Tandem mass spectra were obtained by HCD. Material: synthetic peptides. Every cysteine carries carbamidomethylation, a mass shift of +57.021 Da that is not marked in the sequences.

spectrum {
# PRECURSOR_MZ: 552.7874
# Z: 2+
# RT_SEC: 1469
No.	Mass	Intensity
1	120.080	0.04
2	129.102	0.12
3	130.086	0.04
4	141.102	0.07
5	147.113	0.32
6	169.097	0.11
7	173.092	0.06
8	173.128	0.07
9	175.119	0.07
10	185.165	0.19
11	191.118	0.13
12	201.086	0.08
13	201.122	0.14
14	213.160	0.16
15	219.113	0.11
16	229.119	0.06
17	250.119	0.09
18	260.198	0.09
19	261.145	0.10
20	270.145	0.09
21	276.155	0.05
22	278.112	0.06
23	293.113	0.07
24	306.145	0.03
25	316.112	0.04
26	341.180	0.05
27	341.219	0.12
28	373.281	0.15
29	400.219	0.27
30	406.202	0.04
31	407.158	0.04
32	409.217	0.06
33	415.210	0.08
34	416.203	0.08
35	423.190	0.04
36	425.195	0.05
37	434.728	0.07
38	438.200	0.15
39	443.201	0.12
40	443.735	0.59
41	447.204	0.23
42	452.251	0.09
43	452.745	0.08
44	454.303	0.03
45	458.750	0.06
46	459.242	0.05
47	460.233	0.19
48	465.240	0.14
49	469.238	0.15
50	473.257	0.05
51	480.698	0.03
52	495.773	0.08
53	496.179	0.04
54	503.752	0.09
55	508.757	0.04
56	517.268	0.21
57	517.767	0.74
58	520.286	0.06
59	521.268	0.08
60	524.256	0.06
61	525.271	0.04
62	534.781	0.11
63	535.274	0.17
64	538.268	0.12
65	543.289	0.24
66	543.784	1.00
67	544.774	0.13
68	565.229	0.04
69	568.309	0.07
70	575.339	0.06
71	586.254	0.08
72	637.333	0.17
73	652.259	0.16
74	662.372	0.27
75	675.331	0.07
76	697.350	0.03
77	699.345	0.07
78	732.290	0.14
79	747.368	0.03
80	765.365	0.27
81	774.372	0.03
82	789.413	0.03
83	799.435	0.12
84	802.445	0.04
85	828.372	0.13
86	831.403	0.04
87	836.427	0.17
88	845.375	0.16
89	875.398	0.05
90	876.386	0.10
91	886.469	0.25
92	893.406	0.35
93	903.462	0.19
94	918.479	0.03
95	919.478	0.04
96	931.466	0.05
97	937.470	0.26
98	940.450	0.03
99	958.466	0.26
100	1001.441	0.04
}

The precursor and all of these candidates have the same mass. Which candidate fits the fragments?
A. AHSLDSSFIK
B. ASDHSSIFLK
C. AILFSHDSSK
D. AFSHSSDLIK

The peptide is AFSHSSDLIK (D). Totals of matched b and y ions: 9 for A, 7 for B, 3 for C and 17 for D.

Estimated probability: 99%
Peak identities: 120.080 (immonium F); 129.102 (y1-H2O+); 130.086 (y1-NH3+); 147.113 (y1+); 191.118 (a2+); 219.113 (b2+); 260.198 (y2+); 306.145 (b3+); 373.281 (y3+); 400.219 (y7++); 415.210 (a4+); 423.190 (b8++); 425.195 (b4-H2O+); 434.728 (y8-H2O++); 443.201 (b4+); 443.735 (y8++); 508.757 (y9-NH3++); 517.268 (y9++); 543.784 (prec-H2O++); 575.339 (y5+); 662.372 (y6+); 732.290 (b7+); 799.435 (y7+); 845.375 (b8+); 886.469 (y8+); 940.450 (b9-H2O+); 958.466 (b9+)
Likely co-fragmented peptide: APTAQVESFR (2+, m/z 553.29): 169.097 (b2+); 175.119 (y1+); 270.145 (b3+); 341.180 (b4+); 409.217 (y3+); 469.238 (b5+); 568.309 (b6+); 637.333 (y5+); 697.350 (b7+); 836.427 (y7+); 937.470 (y8+)